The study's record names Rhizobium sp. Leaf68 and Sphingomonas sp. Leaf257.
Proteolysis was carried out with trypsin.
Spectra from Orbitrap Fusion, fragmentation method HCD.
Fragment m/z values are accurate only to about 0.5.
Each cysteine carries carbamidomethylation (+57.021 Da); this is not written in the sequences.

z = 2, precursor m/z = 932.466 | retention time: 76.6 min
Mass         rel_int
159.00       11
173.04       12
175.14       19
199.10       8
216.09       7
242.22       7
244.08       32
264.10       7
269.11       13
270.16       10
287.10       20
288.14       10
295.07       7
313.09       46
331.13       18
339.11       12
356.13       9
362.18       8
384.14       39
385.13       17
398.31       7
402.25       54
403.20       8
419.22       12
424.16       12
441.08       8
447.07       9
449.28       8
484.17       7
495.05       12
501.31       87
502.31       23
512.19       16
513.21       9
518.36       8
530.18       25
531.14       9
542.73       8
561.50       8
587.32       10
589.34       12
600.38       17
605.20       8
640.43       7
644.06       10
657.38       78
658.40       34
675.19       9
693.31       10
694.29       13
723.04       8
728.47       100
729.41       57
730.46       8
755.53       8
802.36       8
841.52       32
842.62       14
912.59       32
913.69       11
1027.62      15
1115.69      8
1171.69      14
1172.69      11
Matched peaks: 175.14 [y1 +R], 402.25 [y3 +NL], 501.31 [y4 +V], 600.38 [y5 +V], 657.38 [y6 +G], 728.47 [y7 +A], 841.52 [y8 +I], 912.59 [y9 +A], 1027.62 [y10 +D], 1171.69 [y12 +GS], 173.04 [b2 +DG], 244.08 [b3 +A], 331.13 [b4 +S], 530.18 [b6 +AQ], 693.31 [b7 +Y], 484.17 [y4-NH3], 640.43 [y6-NH3], 313.09 [b4-H2O], 512.19 [b6-H2O], 675.19 [b7-H2O], 216.09 [a3], 384.14 [b5-H2O or y3-H2O], 403.20 [y3 M+1], 502.31 [y4 M+1], 531.14 [b6 M+1], 658.40 [y6 M+1], 729.41 [y7 M+1], 842.62 [y8 M+1], 913.69 [y9 M+1], 1172.69 [y12 M+1]
Match: DGASAQYGSDAIAGVVNLR, 98%
Formula: C78H126N24O29
Intensity explained: 72%
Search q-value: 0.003